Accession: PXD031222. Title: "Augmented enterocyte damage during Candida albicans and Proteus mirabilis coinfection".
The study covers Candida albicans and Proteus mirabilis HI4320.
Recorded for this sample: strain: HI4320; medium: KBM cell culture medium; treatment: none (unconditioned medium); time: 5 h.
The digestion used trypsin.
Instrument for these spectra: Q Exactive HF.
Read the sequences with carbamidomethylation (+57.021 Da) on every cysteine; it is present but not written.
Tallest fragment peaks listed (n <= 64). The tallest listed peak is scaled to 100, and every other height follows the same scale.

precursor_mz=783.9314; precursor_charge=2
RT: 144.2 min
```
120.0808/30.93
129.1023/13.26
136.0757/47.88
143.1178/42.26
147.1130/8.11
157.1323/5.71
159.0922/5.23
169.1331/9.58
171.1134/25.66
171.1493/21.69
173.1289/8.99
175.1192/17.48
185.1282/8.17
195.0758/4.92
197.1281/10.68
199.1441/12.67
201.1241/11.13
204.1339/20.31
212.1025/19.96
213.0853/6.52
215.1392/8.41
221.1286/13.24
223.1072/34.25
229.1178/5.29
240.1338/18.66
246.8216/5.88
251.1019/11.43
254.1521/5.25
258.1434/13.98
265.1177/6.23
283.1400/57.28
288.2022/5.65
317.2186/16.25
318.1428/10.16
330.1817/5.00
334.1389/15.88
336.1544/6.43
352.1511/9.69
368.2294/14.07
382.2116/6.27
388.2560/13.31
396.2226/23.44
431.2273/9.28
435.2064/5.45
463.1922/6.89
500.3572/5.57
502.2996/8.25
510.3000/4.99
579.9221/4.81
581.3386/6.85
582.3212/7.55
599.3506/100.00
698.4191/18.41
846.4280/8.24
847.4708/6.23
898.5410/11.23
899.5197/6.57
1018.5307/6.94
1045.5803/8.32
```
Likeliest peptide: GISYTFSIVPNALGK
Assignment confidence: 99%
Molecular formula: C73H115N17O21
Error: +1.9 ppm
Intensity explained: 75%
Bonds covered: 10 of 14
Source protein: Formate acetyltransferase (pflB, B4EV98)
Protein's organism: Proteus mirabilis
Measured neutral mass: 1565.848 Da
Ions assigned: 120.0808 [immonium F]; 129.1023 [y1-18]; 136.0757 [immonium Y]; 143.1178 [a2]; 147.1130 [y1]; 157.1323 [int(AL-28)]; 169.1331 [int(VP-28)]; 171.1134 [b2]; 173.1289 [int(IS-28)]; 185.1282 [int(AL)]; 197.1281 [int(VP)]; 201.1241 [int(IS)]; 204.1339 [y2]; 212.1025 [int(PN)]; 223.1072 [int(SY-28)]; 240.1338 [b3-18]; 251.1019 [int(SY)]; 258.1434 [b3]; 265.1177 [int(YT)]; 283.1400 [int(PNA)]; 317.2186 [y3]; 318.1428 [int(TFS-18)]; 334.1389 [int(SYT-18)]; 336.1544 [int(TFS)]; 352.1511 [int(SYT)]; 382.2116 [int(VPNA)]; 388.2560 [y4]; 396.2226 [int(PNAL)]; 502.2996 [y5]; 582.3212 [y6-17]; 599.3506 [y6]; 698.4191 [y7]; 898.5410 [y9]